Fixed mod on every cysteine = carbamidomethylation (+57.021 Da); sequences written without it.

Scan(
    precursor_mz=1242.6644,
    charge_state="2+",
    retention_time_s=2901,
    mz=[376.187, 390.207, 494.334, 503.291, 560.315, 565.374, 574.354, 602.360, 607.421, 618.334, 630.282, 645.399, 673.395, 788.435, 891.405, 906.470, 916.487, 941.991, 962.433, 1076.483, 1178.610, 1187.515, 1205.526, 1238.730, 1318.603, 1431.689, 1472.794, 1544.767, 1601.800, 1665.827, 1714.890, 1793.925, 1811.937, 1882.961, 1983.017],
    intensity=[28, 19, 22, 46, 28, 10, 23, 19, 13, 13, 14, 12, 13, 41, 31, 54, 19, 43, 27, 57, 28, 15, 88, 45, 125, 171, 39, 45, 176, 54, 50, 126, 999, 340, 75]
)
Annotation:
376.187 → int(FEV)
390.207 → int(LFE)
494.334 → int(PLGLL)
503.291 → b4
602.360 → b5
607.421 → int(PLGLLI)
630.282 → y6
645.399 → a6
673.395 → b6
891.405 → y9
906.470 → y18++
941.991 → y19++
962.433 → y10
1076.483 → y11
1187.515 → y12-H2O
1205.526 → y12
1318.603 → y13
1431.689 → y14
1544.767 → y15
1601.800 → y16
1714.890 → y17
1793.925 → y18-H2O
1811.937 → y18
1882.961 → y19
Match: LLFEVAPLGLLIENAGGFSSDGHK
Confidence: confident, 99%
PTMs: none | Elemental formula: C114H178N28O34 | Precursor mass error: +3.3 ppm | Intensity explained: 87% | Backbone bonds with an ion: 13 of 23 | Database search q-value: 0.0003 | Neutral mass: 2483.314 Da

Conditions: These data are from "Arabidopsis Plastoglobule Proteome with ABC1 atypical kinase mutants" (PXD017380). This sample is of Arabidopsis thaliana origin. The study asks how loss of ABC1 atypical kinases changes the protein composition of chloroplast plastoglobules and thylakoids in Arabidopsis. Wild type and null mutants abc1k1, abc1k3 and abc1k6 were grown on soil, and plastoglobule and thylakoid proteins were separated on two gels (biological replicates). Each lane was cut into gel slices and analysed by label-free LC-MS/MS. Recorded for this sample: strain: Col-0; time: 2.5 weeks growth; medium: soil, 16 hour photoperiod. The digesting enzyme was trypsin. Spectra from Q Exactive.